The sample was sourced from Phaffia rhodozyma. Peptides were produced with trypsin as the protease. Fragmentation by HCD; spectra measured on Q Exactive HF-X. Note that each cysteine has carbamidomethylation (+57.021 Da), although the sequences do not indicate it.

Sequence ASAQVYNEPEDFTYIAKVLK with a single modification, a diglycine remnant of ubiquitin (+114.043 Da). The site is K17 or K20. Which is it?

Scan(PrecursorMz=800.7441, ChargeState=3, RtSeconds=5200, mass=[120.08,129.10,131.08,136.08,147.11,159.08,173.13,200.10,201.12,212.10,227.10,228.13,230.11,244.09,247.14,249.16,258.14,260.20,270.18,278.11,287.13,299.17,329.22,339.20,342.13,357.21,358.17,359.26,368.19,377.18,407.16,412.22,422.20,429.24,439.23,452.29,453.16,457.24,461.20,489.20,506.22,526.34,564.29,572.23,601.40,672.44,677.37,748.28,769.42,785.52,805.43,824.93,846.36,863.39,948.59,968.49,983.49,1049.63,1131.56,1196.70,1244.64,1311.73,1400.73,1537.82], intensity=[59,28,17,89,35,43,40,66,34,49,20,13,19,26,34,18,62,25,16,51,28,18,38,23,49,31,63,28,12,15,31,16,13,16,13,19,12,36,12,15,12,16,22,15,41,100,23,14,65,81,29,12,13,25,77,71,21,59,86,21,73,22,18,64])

The modification is assigned to K17: ASAQVYNEPEDFTYIAK[+114.0429]VLK. There is a fit between y1 at 147.11, y2 at 260.20 and y3 at 359.26 and K17, and none between y1 at 147.11, y2 at 260.20 and y3 at 359.26 and K20.

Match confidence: 99%
Peak annotations: 120.08 Imm-F | 129.10 y1-H2O | 131.08 a2 | 136.08 Imm-Y | 147.11 y1 | 159.08 b2 | 200.10 internal AQ | 212.10 b3-H2O | 227.10 internal EP | 228.13 internal QV | 230.11 b3 | 244.09 internal NE | 260.20 y2 | 278.11 internal YN | 287.13 internal SAQ | 299.17 internal AQV | 342.13 internal PED | 358.17 b4 | 359.26 y3 | 377.18 internal VYN | 407.16 internal YNE | 429.24 a5 | 439.23 b5-H2O | 457.24 b5 | 489.20 internal PEDF | 506.22 internal VYNE | 526.34 internal IAK[+114.0429]V | 601.40 y4 | 672.44 y5 | 769.42 y12 2+ | 785.52 y6 | 824.93 y13-H2O 2+ | 846.36 b8-NH3 | 863.39 b8 | 948.59 y7 | 1049.63 y8 | 1196.70 y9 | 1311.73 y10 | 1537.82 y12